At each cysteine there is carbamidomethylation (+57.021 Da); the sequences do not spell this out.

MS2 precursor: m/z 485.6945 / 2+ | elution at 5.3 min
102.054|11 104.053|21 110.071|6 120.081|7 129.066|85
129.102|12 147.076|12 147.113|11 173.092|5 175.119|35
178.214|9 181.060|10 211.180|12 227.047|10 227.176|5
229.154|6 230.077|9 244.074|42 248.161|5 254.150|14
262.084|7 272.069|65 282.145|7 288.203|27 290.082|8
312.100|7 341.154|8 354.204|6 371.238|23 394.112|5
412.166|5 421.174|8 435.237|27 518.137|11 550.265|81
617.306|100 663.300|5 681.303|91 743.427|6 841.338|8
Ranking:
  ECMDM[+15.9949]LR (high)
Formula: C36H63N11O14S3; Calculated mass: 969.3718 Da; Share of listed intensity explained: 66%; Residues whose order the peaks leave open: none
Marked peaks:
175.119  y1
288.203  y2
435.237  y3
550.265  y4
681.303  y5
341.154  y5^2+
841.338  y6
421.174  y6^2+
290.082  b2
371.238  y3-CH4SO
617.306  y5-CH4SO
663.300  y5-H2O
412.166  y6-H2O^2+
272.069  b2-H2O
518.137  b4-H2O
102.054  a1
262.084  a2
394.112  int MDM[+15.9949]
104.053  imm(M)

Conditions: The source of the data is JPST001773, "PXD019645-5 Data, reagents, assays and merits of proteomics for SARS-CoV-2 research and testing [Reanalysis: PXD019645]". The sample was digested using trypsin. Measurements were performed with Orbitrap Fusion Lumos as the instrument.